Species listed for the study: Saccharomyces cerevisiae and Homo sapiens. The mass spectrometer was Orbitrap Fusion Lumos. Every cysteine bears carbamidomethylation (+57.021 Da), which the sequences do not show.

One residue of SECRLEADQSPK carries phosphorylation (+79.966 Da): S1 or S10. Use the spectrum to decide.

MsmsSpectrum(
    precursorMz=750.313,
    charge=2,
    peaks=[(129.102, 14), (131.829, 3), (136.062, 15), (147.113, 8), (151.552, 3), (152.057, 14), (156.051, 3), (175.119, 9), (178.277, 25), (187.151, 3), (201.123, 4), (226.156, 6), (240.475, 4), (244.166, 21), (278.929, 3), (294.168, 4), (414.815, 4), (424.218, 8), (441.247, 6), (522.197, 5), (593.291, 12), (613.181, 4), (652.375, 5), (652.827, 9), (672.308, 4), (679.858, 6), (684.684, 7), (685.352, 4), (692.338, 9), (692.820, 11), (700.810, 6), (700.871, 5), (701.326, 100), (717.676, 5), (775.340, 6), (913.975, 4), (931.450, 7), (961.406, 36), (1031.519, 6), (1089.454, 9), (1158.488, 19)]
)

S10 bears the modification, and the peptide is SECRLEADQS[Phospho]PK. Looking at b6+ at 775.340 and b8+ at 961.406, the match is with S10, not with S1.

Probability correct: 99%
Peak labels: 129.102 -> y1-H2O+, 147.113 -> y1+, 226.156 -> y2-H2O+, 244.166 -> y2+, 441.247 -> y4-H3PO4+, 522.197 -> y4-NH3+, 593.291 -> y10-H3PO4++, 701.326 -> p-H3PO4++, 775.340 -> b6+, 961.406 -> b8+, 1158.488 -> b10-H3PO4+